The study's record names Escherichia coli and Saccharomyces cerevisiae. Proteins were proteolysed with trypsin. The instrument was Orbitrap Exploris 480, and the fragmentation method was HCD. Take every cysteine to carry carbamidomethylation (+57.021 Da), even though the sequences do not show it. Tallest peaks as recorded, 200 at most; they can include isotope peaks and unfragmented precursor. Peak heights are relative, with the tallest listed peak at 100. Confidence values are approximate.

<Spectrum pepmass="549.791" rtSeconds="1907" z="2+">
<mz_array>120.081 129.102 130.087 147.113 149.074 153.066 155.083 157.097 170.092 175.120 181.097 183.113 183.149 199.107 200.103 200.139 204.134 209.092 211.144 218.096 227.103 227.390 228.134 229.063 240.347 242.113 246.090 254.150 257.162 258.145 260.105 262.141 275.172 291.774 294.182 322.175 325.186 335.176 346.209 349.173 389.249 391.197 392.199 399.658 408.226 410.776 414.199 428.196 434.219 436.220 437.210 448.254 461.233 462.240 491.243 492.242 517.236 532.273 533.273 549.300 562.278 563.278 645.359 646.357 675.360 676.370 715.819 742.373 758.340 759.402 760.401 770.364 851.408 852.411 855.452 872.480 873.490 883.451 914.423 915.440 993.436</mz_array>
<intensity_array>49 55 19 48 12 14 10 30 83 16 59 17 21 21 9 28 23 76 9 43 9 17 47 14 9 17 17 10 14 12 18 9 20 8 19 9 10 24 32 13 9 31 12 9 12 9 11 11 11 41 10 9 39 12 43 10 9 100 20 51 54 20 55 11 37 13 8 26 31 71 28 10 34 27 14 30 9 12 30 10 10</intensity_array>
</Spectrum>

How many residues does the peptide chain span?
Peptide length = 10 residues.

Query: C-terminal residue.
That is lysine (K).

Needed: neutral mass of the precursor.
1097.567 Da. Working: subtract the proton mass 1.00728 from the m/z, then multiply by 2.

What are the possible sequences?
1) EPINLADAQK - high

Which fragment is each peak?
129.10 y1-H2O, 130.09 y1-NH3, 147.11 y1, 199.11 a2, 209.09 b2-H2O, 227.10 b2, 257.16 y2-H2O, 258.15 y2-NH3, 275.17 y2, 322.18 b3-H2O, 325.19 PIN internal, 346.21 y3, 414.20 NLAD internal, 436.22 b4-H2O, 461.23 y4, 462.24 y4 13C, 532.27 y5, 533.27 y5 13C, 645.36 y6, 646.36 y6 13C, 742.37 y7-NH3, 759.40 y7, 760.40 y7 13C, 855.45 y8-NH3, 872.48 y8, 873.49 y8 13C

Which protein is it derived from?
Phosphoenolpyruvate-dependent phosphotransferase system (ptsP, P37177, Escherichia coli), residues 83 to 92.

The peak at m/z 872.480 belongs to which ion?
m/z 872.480 = y8; the last 8 residues (INLADAQK), charge 1+.

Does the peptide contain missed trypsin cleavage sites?
Zero.